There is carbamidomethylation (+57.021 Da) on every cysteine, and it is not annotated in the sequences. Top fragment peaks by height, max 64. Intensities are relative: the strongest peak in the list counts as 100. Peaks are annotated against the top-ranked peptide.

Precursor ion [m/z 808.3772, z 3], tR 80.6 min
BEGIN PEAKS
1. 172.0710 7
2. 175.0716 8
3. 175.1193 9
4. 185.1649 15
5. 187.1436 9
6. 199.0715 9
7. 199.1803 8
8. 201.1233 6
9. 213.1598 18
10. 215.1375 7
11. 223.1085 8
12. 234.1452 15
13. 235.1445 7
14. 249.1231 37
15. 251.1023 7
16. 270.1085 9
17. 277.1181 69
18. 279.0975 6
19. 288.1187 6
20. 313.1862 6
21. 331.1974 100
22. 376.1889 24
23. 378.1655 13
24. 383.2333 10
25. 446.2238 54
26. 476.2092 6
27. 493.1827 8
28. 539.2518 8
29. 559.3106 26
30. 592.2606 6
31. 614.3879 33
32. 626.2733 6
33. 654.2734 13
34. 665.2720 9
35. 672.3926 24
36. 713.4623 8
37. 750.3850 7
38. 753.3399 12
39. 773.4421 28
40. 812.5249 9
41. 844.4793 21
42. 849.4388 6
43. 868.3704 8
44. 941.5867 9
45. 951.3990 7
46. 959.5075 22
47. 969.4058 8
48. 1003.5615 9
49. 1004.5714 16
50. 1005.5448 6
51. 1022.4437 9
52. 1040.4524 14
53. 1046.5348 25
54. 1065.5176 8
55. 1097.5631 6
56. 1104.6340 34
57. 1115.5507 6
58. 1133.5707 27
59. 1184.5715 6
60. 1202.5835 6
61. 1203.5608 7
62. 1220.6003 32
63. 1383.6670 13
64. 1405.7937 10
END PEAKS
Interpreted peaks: 175.0716 [internal-SS]; 187.1436 [internal-TL-CO]; 215.1375 [internal-TL]; 223.1085 [internal-YS-CO]; 234.1452 [y2]; 249.1231 [a2]; 251.1023 [internal-YS]; 270.1085 [internal-DTA-H2O]; 277.1181 [b2]; 279.0975 [internal-YD]; 288.1187 [internal-DTA]; 313.1862 [y3-H2O]; 331.1974 [y3]; 376.1889 [b3]; 378.1655 [internal-VYD]; 446.2238 [y4]; 539.2518 [b4]; 559.3106 [y5]; 654.2734 [b5]; 672.3926 [y6]; 753.3399 [b6]; 773.4421 [y7]; 844.4793 [y8]; 868.3704 [b7]; 951.3990 [b8-H2O]; 959.5075 [y9]; 969.4058 [b8]; 1022.4437 [b9-H2O]; 1040.4524 [b9]; 1046.5348 [y10]; 1115.5507 [y11-H2O]; 1133.5707 [y11]; 1202.5835 [y12-H2O]; 1203.5608 [y12-NH3]; 1220.6003 [y12]; 1383.6670 [y13]
Putative peptide: FEVYDVDTAYSSSDATLIDPSK
Match confidence: 99%
Runners-up: none close
Elemental formula: C107H159N23O41
Calculated mass: 2422.1064 Da
Error: +1.4 ppm
Bond coverage: 19 of 21
Protein's organism: Ectocarpus siliculosus
Order not shown by the fragments: F1-E2, S21-K22

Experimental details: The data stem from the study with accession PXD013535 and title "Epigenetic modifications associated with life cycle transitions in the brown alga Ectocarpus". Sample from Ectocarpus siliculosus. The proteins underwent trypsin digestion. The instrument was Q Exactive HF-X, and the fragmentation method was HCD.